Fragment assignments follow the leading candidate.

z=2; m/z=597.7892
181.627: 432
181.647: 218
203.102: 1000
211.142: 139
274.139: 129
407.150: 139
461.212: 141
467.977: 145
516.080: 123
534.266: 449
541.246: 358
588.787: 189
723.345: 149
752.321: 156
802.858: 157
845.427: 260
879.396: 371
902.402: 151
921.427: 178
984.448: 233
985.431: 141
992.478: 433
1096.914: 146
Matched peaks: {"203.102": "y(2) +PS", "274.139": "y(3) +A", "723.345": "y(7)", "984.448": "y(10) +SSS", "541.246": "y(11)++ +P", "211.142": "b(2) +LP", "921.427": "b(9)", "992.478": "b(10) +A", "879.396": "y(9)-H2O", "588.787": "parent-H2O++"}
Shortlist:
1. LPSSSPHSQAPS: more likely than not, 80%
Measured neutral mass: 1193.564 Da

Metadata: Source organism: Saccharomyces cerevisiae. Sample details: strain: BY4741; material: isolated vacuoles; genotype: wild type; time: stationary phase. Protease: trypsin. How were the spectra acquired? On Orbitrap Eclipse, using HCD.